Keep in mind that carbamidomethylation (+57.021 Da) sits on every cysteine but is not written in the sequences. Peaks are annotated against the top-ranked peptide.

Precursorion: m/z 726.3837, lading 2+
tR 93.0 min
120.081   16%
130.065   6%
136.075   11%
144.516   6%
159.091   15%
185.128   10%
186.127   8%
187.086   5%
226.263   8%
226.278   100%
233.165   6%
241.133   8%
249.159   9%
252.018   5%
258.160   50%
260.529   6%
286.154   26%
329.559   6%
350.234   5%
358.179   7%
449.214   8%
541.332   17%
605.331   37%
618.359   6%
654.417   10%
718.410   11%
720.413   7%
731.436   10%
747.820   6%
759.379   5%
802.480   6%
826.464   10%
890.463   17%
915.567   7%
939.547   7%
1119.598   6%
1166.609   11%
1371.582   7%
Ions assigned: 605.331 = y5, 718.410 = y6, 890.463 = y8, 1166.609 = y10, 286.154 = b2, 449.214 = b3, 541.332 = y5-CH4SO, 654.417 = y6-CH4SO, 826.464 = y8-CH4SO, 939.547 = y9-CH4SO, 258.160 = a2, 358.179 = internal PLM(+15.99), 136.075 = Imm-Y, 159.091 = Imm-W
First choice: WVYIGDIPLM(+15.99)TK - strong
Modified residues: oxidation on M10
Chemical formula: C69H106N14O18S
Protein match: DNA-directed RNA polymerase subunit beta N-terminal section (rpoB1, Q8HTL6)
Protein's organism: Chlamydomonas reinhardtii
Order not fixed by the main ion series: W1-V2, G5-D6, P8-K12

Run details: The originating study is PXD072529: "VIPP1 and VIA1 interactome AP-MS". Organisms in this study: Synechocystis sp. PCC 6803 and Chlamydomonas reinhardtii. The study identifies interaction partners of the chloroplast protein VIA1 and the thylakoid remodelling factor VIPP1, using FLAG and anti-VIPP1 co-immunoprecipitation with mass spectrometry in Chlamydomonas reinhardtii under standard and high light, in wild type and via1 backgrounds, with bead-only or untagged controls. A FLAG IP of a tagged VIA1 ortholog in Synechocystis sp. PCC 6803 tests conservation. Sample conditions: extract: co-immunoprecipitation eluate, in-gel trypsin digest. Peptides were produced with trypsin as the protease. The experiment used HCD for fragmentation.